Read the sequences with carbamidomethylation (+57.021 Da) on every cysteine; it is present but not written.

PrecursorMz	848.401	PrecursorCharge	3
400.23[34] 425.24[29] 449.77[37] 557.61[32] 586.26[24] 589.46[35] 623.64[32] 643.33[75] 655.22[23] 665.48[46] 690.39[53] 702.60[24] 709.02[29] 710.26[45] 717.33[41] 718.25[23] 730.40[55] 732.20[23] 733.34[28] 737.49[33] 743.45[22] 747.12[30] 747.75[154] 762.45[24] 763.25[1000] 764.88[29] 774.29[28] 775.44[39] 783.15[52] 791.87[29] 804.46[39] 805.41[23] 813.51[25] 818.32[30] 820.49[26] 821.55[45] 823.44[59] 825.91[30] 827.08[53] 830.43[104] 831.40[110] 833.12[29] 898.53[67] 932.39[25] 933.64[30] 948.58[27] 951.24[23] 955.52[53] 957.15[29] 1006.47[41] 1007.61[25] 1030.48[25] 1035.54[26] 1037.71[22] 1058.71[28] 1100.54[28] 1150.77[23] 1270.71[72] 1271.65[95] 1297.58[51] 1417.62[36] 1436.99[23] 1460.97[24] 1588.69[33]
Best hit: FGLYQADTNTWYQGPASPANVSR
Probability: 0.90
Formula: C114H163N31O36
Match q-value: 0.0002
Source protein: DUF4292 domain-containing protein (MXAN_4668, Q1D3D9)
Protein positions: 100-122
Species: Myxococcus xanthus
Measured neutral mass: 2542.181 Da
Residues the ladder does not order: F1-A6, D7-W11, Y12-Q13, P15-A16, P18-R23
Assignments: y6 (643.33), y7 (730.40), y9 (898.53), y9++ (449.77), y10 (955.52), y17++ (932.39), b11 (1297.58), b13 (1588.69), b14++ (823.44)

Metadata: Species: Myxococcus xanthus DK 1622. Proteomics of Myxococcus xanthus colony boundaries formed between wild-type DK1622 and the incompatible immunity mutant ΔMXAN_0049 on agar plates. Cells from the boundary zone are compared with cells from non-boundary interaction zones (DK1622 against DK1622 and ΔMXAN_0049 against ΔMXAN_0049), with three biological replicates each. The sample: strain: DK1622; material: colony cells from interaction zone; medium: CTT agar (1.5%); pairing: wild type with wild type (non-boundary); genotype: wild type. The digestion used trypsin. The instrument in this experiment was LTQ Orbitrap Velos; ions were fragmented by CID. Fragments were measured at unit resolution, so match them within 0.5 m/z.